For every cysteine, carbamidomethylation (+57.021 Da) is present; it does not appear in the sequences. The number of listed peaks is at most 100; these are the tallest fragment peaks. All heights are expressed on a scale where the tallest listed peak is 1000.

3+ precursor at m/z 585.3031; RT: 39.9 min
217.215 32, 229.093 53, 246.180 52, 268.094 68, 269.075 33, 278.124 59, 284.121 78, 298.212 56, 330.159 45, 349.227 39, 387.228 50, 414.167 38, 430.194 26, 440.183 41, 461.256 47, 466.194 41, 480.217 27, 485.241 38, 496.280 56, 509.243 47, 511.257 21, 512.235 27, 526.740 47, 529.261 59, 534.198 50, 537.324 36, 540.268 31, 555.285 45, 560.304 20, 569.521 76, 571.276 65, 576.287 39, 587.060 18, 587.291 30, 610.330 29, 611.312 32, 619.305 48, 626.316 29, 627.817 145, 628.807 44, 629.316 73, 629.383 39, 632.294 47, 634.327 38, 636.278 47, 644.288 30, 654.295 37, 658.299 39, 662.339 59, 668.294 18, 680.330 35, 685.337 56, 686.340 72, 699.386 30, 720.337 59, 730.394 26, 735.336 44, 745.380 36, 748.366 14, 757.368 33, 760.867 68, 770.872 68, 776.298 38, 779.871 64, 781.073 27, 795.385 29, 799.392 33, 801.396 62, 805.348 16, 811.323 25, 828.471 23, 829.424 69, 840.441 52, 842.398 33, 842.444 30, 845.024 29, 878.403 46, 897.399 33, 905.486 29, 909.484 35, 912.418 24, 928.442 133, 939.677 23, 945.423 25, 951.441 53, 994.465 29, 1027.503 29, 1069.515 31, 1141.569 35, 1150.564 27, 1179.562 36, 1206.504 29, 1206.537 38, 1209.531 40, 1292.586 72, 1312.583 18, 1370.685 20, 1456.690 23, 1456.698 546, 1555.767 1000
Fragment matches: 1555.77 (y14), 627.82 (y11++), 928.44 (y8), 571.28 (y10++), 662.34 (y6), 720.34 (y13-NH3++), 298.21 (b3), 685.34 (y12++), 246.18 (y2), 619.31 (y11-NH3++), 799.39 (y7), 795.39 (b15-H2O++), 1027.50 (y9), 480.22 (int(NVEH)), 430.19 (int(SDIN)), 1456.69 (y13)
Sequences that fit:
  VVVSDINVEHGEETVK	secure, 99%
Calculated monoisotopic mass: 1752.8894 Da | Precursor mass error: -1.1 ppm | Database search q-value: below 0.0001 | Species: Flavobacterium johnsoniae

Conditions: The material is from Flavobacterium johnsoniae. Sample details: medium: CYE medium. The peptides result from digestion with trypsin. MS used: timsTOF Pro.